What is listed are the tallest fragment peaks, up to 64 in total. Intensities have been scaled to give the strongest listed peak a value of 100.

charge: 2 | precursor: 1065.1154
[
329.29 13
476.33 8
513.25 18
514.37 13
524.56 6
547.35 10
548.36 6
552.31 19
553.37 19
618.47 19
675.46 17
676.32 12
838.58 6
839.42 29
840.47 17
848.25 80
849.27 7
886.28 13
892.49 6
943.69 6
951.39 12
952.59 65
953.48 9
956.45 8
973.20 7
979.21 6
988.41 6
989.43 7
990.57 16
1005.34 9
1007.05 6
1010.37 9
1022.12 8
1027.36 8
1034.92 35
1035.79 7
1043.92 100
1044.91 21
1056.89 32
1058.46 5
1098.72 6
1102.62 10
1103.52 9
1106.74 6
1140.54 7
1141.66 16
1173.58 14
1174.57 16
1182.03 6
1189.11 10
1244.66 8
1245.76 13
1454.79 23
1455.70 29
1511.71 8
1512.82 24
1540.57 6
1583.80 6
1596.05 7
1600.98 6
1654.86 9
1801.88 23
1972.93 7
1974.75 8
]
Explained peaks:
- 989.43: y11
- 1102.62: y12 +L
- 1173.58: y13 +A
- 1244.66: y14 +A
- 1454.79: y16 +PL
- 329.29: b1 +[+229.1629]-V
- 476.33: b2 +F
- 547.35: b3 +A
- 618.47: b4 +A
- 675.46: b5 +G
Peptide candidates:
1) [+229.1629]-VFAAGPLAALGASLAAMAAAR (high, 90%)
Modified residues: a TMT 6/10/11-plex tag on the N-terminus
Monoisotopic mass: 2128.2030 Da
Error: +6.2 ppm
Explained intensity: 13%
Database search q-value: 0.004
Source protein: Steryl-sulfatase (Sts, P50427)
Protein positions: 192-212

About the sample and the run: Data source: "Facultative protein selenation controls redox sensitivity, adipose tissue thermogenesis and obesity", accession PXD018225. Sample species: Mus musculus. Digested with trypsin. Instrument = LTQ Orbitrap Velos; fragmentation = CID. Expect fragment mass errors of up to 0.5 m/z.